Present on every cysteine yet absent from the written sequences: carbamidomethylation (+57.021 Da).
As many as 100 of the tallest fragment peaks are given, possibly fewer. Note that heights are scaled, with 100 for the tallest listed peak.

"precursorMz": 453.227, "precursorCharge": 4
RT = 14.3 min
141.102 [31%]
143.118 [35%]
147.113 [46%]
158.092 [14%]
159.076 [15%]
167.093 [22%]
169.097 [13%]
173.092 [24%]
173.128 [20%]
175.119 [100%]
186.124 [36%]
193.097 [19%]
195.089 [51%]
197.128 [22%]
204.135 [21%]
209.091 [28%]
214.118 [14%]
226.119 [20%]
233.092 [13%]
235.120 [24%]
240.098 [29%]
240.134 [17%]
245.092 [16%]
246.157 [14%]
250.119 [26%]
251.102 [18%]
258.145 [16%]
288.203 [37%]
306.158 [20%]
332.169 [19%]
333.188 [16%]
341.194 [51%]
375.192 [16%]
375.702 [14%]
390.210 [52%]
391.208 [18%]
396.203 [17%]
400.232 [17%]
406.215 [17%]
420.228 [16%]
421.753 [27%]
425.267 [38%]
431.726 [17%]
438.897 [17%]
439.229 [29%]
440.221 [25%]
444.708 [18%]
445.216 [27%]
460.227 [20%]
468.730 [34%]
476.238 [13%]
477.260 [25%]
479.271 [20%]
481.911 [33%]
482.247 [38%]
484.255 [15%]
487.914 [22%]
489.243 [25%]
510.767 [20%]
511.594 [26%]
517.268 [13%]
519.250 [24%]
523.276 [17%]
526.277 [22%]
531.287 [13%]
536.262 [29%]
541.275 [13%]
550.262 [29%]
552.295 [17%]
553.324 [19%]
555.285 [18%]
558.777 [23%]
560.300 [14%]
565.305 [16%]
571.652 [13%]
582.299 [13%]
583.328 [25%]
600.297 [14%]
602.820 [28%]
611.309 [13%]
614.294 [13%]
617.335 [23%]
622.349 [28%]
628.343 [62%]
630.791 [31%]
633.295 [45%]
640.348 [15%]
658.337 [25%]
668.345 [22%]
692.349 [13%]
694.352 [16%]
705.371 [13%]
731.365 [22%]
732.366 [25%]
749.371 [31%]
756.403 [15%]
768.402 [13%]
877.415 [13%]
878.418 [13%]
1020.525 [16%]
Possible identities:
  NYAEQTKDKVNEGASR (prob. 95%)
Mods: none
Monoisotopic mass: 1808.8653 Da
Explained intensity: 19%
Bond coverage: 10 of 15
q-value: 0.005
Measured neutral mass: 1808.879 Da
Stretches of unproven order: N1-Y2, E4-Q5, K7-K9, A14-S15
Ion assignments:
158.092,y1-NH3
175.119,y1
250.119,a2
333.188,y3
390.210,y4
487.914,y13(3+)
511.594,y14(3+)
519.250,y5
552.295,y10(2+)
602.820,y11(2+)
633.295,y6
658.337,y12-NH3(2+)
731.365,y13(2+)
732.366,y7
Looks chimeric with: NKPHVNVGTIGHVDHGK (4+), giving y1 147.113, y2 204.135, y3 341.194, b4 477.260, y5 555.285, y6 692.349, y7 749.371, y10 1020.525

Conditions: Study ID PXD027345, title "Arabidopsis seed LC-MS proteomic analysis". Sample organism: Arabidopsis thaliana. Recorded for this sample: strain: Columbia-0; material: germinating seeds; genotype: wild type; extract: total protein, chloroform/methanol precipitation, tryptic digest. The protease here was trypsin. Instrument: Q Exactive HF (fragmentation by HCD).